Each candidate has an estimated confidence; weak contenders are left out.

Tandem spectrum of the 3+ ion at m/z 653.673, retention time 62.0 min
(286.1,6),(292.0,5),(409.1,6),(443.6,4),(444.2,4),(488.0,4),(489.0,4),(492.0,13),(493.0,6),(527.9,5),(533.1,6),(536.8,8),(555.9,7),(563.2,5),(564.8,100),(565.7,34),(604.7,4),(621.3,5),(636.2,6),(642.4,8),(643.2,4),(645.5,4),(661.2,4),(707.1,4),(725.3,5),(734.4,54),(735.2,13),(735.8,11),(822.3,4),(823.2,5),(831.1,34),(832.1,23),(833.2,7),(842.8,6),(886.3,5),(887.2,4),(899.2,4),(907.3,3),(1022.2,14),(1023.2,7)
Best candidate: SLYQPELPPC(cam)LQGTTVR (0.85)
Molecular formula: C86H139N23O27S | Matched intensity: 54% | Bond coverage: 5 of 16 | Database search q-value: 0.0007 | Residues the ladder does not order: S1-Q4, P5-E6, P8-L11, G13-R17
Marked peaks:
(286.1,6) = ?,(292.0,5) = ?,(409.1,6) = ?,(443.6,4) = ?,(444.2,4) = ?,(488.0,4) = ?,(489.0,4) = ?,(492.0,13) = b4+,(493.0,6) = b4+ isotope,(527.9,5) = ?,(533.1,6) = y5+,(536.8,8) = ?,(555.9,7) = ?,(563.2,5) = ?,(564.8,100) = y10++,(565.7,34) = ?,(604.7,4) = ?,(621.3,5) = y11++,(636.2,6) = ?,(642.4,8) = ?,(643.2,4) = ?,(645.5,4) = ?,(661.2,4) = y6+,(707.1,4) = ?,(725.3,5) = ?,(734.4,54) = y13++,(735.2,13) = ?,(735.8,11) = ?,(822.3,4) = ?,(823.2,5) = ?,(831.1,34) = b7+,(832.1,23) = b7+ isotope,(833.2,7) = ?,(842.8,6) = ?,(886.3,5) = ?,(887.2,4) = ?,(899.2,4) = ?,(907.3,3) = ?,(1022.2,14) = ?,(1023.2,7) = ?

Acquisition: Protease: trypsin. Fragmented by CID. Fragment masses are of low resolution, good to about 0.5 m/z.